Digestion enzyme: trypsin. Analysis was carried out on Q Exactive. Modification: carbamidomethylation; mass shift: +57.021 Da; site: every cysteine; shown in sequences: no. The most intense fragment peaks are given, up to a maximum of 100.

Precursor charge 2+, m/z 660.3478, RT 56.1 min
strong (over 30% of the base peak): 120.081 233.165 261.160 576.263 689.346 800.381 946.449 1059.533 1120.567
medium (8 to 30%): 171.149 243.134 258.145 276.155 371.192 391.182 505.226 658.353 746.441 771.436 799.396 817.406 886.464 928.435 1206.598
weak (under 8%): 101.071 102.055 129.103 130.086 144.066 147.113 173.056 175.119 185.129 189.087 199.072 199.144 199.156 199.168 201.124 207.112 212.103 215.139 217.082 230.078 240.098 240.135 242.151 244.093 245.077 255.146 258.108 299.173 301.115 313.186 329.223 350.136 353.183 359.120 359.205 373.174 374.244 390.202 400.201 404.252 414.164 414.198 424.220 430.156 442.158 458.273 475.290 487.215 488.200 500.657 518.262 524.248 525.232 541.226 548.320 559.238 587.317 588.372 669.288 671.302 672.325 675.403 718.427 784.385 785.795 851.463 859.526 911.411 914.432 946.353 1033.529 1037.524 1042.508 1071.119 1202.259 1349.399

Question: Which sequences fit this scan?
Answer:
1) LFLEQLANDEK (confidence 99%)

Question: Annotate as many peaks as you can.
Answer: 233.165 = a2 | 261.160 = b2 | 120.081 = immonium F | 576.263 = y5 | 946.449 = y8 | 1059.533 = y9 | 689.346 = y6 | 800.381 = y7-NH3 | 817.406 = y7 | 505.226 = y4 | 371.192 = internal LEQ | 276.155 = y2 | 258.145 = y2-H2O | 928.435 = y8-H2O | 1206.598 = y10 | 391.182 = y3 | 243.134 = internal LE | 799.396 = y7-H2O | 353.183 = internal LEQ-H2O | 101.071 = immonium Q | 1042.508 = y9-NH3 | 129.103 = y1-H2O | 258.108 = internal EQ | 215.139 = internal LE-CO | 147.113 = y1 | 374.244 = b3 | 130.086 = y1-NH3 | 488.200 = y4-NH3 | 672.325 = y6-NH3 | 390.202 = internal FLE | 301.115 = internal AND | 559.238 = y5-NH3 | 359.120 = internal NDE | 240.098 = internal EQ-H2O | 242.151 = internal QL | 414.198 = internal LAND | 230.078 = internal ND | 373.174 = y3-H2O | 430.156 = internal ANDE | 185.129 = internal LA | 400.201 = y7-H2O++ | 313.186 = internal QLA | 217.082 = internal DE-CO | 102.055 = immonium E | 487.215 = y4-H2O | 299.173 = internal LAN | 518.262 = internal FLEQ | 245.077 = internal DE
Likely also present: VVSFDIAEVSPR/2 at m/z 659.85, with 175.119 = y1 | 199.144 = b2 | 359.205 = y3 | 458.273 = y4 | 587.317 = y5 | 658.353 = y6 | 771.436 = y7 | 886.464 = y8 | 1033.529 = y9 | 1120.567 = y10